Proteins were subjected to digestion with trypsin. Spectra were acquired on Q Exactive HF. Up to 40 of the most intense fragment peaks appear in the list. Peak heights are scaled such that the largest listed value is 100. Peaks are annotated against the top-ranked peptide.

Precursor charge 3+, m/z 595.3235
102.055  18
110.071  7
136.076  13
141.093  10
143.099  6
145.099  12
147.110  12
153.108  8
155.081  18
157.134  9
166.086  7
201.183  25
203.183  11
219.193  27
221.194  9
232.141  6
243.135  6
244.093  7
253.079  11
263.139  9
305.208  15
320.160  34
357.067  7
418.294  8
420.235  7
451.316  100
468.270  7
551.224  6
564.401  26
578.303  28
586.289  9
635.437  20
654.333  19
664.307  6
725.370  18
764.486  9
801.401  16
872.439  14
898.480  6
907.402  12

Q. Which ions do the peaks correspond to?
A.
102.055 → imm(E)
244.093 → int AGD
451.316 → y1+
551.224 → b6+
564.401 → y2+
635.437 → y3+
664.307 → b7+
764.486 → y4+
907.402 → b10+

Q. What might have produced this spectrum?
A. FSGMGAIAGDIEAIK[iTRAQ8plex]
How sure: firm

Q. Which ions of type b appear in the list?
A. b6, b7 and b10.

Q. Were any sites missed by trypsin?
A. It has none.

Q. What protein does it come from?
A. Dystonin (C7M84_001424, A0A423TTR8), residues 2905 to 2919.

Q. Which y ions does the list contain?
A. y1, y2, y3 and y4.